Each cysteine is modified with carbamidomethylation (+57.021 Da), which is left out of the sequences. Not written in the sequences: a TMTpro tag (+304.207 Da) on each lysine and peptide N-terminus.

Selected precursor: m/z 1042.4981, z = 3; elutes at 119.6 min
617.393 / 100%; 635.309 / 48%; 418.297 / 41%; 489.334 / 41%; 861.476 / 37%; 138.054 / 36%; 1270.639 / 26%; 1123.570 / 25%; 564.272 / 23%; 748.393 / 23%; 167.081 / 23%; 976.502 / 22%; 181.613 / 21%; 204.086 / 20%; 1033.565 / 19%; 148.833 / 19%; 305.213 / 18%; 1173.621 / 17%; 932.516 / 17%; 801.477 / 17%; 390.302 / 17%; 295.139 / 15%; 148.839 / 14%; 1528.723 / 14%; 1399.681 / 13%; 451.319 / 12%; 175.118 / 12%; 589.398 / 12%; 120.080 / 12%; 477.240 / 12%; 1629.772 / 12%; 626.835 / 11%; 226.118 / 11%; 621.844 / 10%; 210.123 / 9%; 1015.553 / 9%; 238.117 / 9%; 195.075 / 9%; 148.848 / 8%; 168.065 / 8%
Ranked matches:
1. IAQPSMTAS[Phospho]PQTEEFFDLIASSQSR [very high]
Modified residues: phosphorylation on S9
Formula: C126[13C]7H211N32[15N]2O48PS
Monoisotopic mass: 3124.4749 Da
Intensity explained: 73%
Backbone bonds with an ion: 18 of 24
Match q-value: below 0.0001
Source protein: G-protein-signaling modulator 1 (GPSM1, Q86YR5)
Residues: 537-561
Observed mass: 3124.472 Da
Order taken from the database: P4-S5, A8-Q11, S22-S24
Explained peaks:
immonium F 120.08
y1 175.12
internal QP 226.12
intact tag 305.21
a1 390.30
b1 418.30
y4 477.24
b2 489.33
y5 564.27
a3 589.40
b3 617.39
y6 635.31
y7 748.39
b5 801.48
y8 861.48
b6 932.52
y9 976.50
b7-18 1015.55
b7 1033.57
y10 1123.57
b9-98 1173.62
y11 1270.64
y12 1399.68
y13 1528.72
y14 1629.77

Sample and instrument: The sample originates from Homo sapiens. Sample conditions: strain: RPE1; material: cells; tmt mix: wild type and Cdh1 mutant, barasertib and untreated. Peptides were generated by digestion with trypsin. The peptide ions were fragmented by HCD; the mass spectrometer was Orbitrap Eclipse.